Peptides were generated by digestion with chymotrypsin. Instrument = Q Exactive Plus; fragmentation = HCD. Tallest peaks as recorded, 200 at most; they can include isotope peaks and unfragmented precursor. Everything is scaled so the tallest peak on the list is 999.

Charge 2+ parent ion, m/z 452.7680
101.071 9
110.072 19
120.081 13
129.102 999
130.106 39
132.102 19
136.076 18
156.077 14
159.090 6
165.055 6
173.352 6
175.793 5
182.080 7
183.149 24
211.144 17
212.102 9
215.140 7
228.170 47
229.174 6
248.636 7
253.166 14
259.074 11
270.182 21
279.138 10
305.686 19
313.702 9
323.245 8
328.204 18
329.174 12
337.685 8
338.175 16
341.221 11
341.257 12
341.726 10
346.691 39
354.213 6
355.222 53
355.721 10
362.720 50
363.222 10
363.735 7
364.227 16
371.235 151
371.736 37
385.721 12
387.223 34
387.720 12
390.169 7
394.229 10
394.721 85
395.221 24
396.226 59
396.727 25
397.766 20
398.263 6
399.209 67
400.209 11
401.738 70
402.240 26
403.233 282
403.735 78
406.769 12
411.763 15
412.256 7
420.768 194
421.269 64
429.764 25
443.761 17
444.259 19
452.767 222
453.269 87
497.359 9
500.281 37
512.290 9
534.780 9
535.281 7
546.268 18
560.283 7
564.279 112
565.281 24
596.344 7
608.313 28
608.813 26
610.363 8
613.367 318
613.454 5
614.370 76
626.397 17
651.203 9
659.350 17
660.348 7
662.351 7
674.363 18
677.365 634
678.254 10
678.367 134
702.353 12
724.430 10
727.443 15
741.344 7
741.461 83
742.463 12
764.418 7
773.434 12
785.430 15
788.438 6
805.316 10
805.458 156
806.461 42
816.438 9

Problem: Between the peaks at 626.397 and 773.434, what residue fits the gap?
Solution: The match is methionine (M) with oxidation: gap 147.037, residue mass 147.035.

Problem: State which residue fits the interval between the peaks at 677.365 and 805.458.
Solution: Observed difference: 128.093. Matching residue: lysine (K). Residue mass: 128.095.

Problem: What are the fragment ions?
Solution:
y1 +L 132.102
y2 +M[Oxidation] 279.138
y4 +RE 564.279
y5 +L 677.365
y6 +K 805.458
y6++ 403.233
b2 +VK 228.170
b3 +L 341.257
b4 +R 497.359
b5 +E 626.397
b5++ 313.702
b6 +M[Oxidation] 773.434
b6++ 387.223
y2-CH4SO 215.140
y3-H2O 390.169
y4-CH4SO 500.281
y4-H2O 546.268
y5-CH4SO 613.367
y5-H2O 659.350
y6-CH4SO 741.461
y6-NH3 788.438
y6-CH4SO++ 371.235
y6-H2O++ 394.229
y6-NH3++ 394.721
b2-NH3 211.144
b3-H2O 323.245
p-CH4SO++ 420.768
p-H2O++ 443.761
p-NH3++ 444.259
p++ 452.767
b2 isotope 229.174
y6-CH4SO++ isotope 371.736
y6-NH3++ isotope 395.221
y6++ isotope 403.735
p-CH4SO++ isotope 421.269
p++ isotope 453.269
y4 isotope 565.281
y5-CH4SO isotope 614.370
y5-H2O isotope 660.348
y5 isotope 678.367
y6-CH4SO isotope 742.463
y6 isotope 806.461

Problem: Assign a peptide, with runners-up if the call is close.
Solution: VKLREM[Oxidation]L (high)

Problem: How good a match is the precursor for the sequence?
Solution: m/z calculated: 452.7679. Resulting error: +0.3 ppm.

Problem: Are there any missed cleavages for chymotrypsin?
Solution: Yes, 1; the enzyme did not cut after L3.

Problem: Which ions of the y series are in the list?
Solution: y1, y2, y4, y5 and y6.

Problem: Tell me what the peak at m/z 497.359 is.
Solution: Ion b4 is the peak at m/z 497.359: the first 4 residues (VKLR), charge 1+.